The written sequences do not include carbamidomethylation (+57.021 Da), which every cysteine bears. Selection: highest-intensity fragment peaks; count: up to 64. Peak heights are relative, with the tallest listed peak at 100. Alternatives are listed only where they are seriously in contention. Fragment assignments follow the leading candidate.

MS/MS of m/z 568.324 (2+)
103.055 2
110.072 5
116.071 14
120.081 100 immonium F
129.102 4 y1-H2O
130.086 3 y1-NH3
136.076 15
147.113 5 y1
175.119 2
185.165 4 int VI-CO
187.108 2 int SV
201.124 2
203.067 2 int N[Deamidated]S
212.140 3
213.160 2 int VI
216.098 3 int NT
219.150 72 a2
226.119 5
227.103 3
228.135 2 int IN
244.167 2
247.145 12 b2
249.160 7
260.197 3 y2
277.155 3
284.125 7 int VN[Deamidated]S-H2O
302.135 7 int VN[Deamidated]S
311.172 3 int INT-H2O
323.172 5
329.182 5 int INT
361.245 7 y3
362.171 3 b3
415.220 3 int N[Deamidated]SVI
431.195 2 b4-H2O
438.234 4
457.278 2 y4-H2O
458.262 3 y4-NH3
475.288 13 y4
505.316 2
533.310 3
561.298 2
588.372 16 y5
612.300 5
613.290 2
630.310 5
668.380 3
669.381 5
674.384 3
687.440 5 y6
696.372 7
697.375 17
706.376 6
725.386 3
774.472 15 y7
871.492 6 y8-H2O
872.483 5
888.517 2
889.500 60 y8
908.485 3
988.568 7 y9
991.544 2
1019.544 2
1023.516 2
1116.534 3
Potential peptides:
* FVN[Deamidated]SVINTLK (confident)
Mods: deamidation on N3; Formula: C52H86N12O16; Theoretical neutral mass: 1134.6285 Da; Bonds covered: 9 of 9; Protein's organism: Homo sapiens; Measured neutral mass: 1134.633 Da

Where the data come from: The sample derives from Homo sapiens. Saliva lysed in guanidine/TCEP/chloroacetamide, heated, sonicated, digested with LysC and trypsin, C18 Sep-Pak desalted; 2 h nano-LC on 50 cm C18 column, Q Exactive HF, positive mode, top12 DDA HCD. Experimental condition: material: stimulated saliva; extract: LysC and trypsin digest; method: nano-LC C18 reversed phase, Q Exactive HF, top12 DDA HCD. Proteolysis: trypsin. Ions fragmented via HCD.